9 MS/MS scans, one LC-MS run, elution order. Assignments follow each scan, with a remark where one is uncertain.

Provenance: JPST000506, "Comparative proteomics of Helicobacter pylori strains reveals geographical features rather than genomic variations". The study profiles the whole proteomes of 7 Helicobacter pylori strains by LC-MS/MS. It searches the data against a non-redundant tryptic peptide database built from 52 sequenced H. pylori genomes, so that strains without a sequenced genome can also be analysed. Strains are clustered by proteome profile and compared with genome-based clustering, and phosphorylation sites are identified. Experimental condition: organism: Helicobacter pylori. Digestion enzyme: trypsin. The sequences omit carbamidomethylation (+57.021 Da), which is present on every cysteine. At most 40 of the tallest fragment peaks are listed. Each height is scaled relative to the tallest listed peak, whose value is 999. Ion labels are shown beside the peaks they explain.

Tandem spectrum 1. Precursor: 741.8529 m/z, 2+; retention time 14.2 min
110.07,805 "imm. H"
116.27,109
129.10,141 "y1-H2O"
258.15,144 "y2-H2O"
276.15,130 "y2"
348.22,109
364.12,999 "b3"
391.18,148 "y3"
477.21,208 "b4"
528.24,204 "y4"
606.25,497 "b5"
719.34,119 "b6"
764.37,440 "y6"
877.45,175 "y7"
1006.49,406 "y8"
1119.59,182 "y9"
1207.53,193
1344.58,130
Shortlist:
#1 EN[Ammonia-loss]HLEIHVHDEK, more likely than not, 70%

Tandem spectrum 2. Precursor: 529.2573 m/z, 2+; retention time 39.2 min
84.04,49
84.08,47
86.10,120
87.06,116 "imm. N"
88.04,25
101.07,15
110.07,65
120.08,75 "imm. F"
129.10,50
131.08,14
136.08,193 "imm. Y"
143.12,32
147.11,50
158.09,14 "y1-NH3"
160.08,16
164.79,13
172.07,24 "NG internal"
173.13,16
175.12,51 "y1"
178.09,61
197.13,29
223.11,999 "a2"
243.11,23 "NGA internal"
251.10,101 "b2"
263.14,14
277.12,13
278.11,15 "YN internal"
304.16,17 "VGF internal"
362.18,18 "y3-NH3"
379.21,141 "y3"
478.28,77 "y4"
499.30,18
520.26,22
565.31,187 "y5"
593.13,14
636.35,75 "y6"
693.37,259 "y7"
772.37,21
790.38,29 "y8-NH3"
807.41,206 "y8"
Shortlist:
#1 SYNGASVGFR, almost certain, 99%
Molecular formula: C46H68N14O15
Intensity explained: 79%
Bonds covered: 7 of 9
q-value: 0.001

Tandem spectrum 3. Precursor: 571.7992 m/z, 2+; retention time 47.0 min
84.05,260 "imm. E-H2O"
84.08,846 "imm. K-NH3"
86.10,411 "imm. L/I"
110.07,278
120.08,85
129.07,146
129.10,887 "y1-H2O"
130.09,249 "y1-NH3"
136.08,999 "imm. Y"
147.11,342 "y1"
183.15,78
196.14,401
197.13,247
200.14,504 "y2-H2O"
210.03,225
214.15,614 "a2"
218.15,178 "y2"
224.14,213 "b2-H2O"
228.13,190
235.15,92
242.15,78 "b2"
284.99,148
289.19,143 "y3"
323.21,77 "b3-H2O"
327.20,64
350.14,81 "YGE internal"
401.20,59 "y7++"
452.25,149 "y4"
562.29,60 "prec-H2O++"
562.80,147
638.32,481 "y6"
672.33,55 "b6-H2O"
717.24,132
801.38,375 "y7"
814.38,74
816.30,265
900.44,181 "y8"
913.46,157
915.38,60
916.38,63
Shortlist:
#1 QIVYGEYAAK isolated at M+1, almost certain, 99%
Molecular formula: C53H80N12O16
Intensity explained: 72%
Bonds covered: 7 of 9
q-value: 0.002

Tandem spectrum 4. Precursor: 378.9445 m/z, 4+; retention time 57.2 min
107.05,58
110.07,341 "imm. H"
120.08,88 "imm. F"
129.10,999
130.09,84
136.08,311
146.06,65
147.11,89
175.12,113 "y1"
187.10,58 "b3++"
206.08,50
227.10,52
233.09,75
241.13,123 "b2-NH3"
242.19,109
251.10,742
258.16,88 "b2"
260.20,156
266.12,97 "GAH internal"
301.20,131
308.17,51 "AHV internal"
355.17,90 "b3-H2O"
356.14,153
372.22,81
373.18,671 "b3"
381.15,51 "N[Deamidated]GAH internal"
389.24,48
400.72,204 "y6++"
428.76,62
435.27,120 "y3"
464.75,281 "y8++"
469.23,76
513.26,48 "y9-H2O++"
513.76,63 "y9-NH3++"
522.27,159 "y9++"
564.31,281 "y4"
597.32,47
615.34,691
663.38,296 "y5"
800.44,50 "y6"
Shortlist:
#1 TRDPN[Deamidated]GAHVEFLR, almost certain, 98%
Molecular formula: C65H101N21O21
Intensity explained: 45%
Bonds covered: 9 of 12
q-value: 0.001

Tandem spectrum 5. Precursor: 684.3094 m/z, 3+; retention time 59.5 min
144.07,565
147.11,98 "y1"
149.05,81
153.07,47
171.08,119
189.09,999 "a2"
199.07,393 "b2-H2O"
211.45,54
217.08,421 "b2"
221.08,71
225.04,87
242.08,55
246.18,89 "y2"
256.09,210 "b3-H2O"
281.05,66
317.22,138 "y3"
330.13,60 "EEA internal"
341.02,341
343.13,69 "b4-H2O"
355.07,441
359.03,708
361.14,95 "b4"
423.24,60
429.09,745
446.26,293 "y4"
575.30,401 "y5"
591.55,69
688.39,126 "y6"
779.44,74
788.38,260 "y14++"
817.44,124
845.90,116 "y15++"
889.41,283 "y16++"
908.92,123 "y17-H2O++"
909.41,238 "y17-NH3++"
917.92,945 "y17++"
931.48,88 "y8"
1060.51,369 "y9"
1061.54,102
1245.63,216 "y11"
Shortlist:
#1 DTGSDTNN[Deamidated]GKENEIEEAVK, more likely than not, 80%
#2 DTGSDTN[Deamidated]NGKENEIEEAVK, less likely, 15%

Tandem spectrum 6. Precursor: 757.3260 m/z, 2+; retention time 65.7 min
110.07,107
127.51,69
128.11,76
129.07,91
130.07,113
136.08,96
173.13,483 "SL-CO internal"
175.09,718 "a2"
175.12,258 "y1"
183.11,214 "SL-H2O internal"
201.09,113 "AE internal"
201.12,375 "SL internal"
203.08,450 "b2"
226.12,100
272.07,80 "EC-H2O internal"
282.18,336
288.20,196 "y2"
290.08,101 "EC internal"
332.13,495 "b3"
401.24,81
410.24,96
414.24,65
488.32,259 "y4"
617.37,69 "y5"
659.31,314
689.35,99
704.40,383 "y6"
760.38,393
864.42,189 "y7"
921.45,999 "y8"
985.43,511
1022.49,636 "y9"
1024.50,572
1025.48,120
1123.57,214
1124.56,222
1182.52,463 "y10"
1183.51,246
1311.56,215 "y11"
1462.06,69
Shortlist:
#1 MAECTGCSESLLR, almost certain, 99%
Molecular formula: C58H100N18O23S3
Intensity explained: 63%
Bonds covered: 10 of 12
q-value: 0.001

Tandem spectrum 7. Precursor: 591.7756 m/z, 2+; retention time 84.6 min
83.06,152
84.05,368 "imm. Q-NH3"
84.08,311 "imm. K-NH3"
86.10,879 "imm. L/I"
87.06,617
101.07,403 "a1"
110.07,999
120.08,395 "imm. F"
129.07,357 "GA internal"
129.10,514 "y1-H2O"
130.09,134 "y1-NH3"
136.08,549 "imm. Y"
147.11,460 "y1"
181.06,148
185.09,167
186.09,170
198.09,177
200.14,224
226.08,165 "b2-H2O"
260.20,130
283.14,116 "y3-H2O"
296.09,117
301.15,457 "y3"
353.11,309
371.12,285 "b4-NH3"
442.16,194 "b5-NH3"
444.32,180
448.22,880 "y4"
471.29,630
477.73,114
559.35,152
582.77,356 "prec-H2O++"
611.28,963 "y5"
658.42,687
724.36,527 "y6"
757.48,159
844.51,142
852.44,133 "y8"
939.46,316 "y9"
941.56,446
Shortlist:
#1 QDSGAIYFN[Ammonia-loss]GK, more likely than not, 75%

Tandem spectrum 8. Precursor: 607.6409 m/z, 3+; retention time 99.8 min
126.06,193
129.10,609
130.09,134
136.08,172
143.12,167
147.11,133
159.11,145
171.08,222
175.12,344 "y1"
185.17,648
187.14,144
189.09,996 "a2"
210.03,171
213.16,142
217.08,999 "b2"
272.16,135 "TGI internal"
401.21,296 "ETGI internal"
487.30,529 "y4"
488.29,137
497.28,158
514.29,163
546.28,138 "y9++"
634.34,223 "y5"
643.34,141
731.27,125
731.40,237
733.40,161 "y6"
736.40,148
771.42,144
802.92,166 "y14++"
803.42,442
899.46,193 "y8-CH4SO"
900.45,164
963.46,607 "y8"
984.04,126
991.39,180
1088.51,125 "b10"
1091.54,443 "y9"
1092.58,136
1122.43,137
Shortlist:
#1 SETGIEIKN[Deamidated]DVM[Oxidation]ALQR, highly likely, 90%
Molecular formula: C75H129N21O29S
Intensity explained: 50%
Bonds covered: 7 of 15
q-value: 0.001

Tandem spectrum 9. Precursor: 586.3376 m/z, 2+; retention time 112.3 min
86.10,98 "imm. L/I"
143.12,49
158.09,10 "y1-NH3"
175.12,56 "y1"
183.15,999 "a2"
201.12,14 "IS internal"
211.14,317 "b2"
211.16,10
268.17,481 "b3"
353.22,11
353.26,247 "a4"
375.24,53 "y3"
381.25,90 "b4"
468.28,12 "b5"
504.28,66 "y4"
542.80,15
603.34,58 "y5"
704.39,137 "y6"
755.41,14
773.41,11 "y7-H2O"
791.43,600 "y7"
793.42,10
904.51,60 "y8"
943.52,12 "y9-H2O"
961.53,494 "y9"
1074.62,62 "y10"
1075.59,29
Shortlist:
#1 PLGISTVETVR, almost certain, 99%
Molecular formula: C51H90N14O17
Intensity explained: 97%
Bonds covered: 9 of 10
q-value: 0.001